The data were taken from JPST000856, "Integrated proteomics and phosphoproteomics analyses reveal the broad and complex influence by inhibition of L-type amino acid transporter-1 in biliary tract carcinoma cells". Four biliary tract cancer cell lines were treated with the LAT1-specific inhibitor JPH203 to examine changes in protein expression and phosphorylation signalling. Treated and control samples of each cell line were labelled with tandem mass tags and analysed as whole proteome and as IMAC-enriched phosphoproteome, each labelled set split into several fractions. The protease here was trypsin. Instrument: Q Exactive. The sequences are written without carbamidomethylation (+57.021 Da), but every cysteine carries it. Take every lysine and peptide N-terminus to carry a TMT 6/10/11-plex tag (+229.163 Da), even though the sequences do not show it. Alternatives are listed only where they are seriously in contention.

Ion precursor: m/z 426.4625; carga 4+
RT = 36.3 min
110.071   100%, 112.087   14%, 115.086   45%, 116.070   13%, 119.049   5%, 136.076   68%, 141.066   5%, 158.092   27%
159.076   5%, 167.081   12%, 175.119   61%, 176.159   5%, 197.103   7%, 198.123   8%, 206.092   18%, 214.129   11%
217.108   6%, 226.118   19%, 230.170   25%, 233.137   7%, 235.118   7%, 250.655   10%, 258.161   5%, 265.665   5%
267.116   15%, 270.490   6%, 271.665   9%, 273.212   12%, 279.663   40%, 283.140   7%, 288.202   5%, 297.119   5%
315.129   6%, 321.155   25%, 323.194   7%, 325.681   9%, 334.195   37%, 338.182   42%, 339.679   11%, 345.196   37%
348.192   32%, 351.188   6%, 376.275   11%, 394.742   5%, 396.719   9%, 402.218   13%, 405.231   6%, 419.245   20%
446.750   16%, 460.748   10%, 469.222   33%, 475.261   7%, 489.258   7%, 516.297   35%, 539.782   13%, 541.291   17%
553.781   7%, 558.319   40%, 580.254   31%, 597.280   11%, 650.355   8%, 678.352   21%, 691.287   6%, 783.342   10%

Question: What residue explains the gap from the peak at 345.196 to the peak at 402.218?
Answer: Peak-to-peak difference 57.022; matches glycine (G), residue mass 57.021.

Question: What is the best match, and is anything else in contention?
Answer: {"DGRHPQGEQMYR": 0.99}

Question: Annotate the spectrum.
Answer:
ion	m/z
imm(H)	110.07
imm(R-NH3)	112.09
imm(Y)	136.08
y1-NH3	158.09
y1	175.12
int PQ-CO	198.12
int GR	214.13
int PQ	226.12
tag ion	230.17
int HP	235.12
b3²⁺	279.66
int PQG	283.14
int QGE-H2O	297.12
int QGE	315.13
y2-NH3	321.16
y2	338.18
b4-NH3²⁺	339.68
b1	345.20
b4²⁺	348.19
int GRH	351.19
b5²⁺	396.72
b2	402.22
b6²⁺	460.75
y3	469.22
b7²⁺	489.26
b3-NH3	541.29
b8²⁺	553.78
b3	558.32
y4-NH3	580.25
y4	597.28
b4-NH3	678.35
y6	783.34

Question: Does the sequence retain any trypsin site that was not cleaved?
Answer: The number of missed sites is 1: after R3.

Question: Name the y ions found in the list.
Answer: y1, y2, y3, y4 and y6.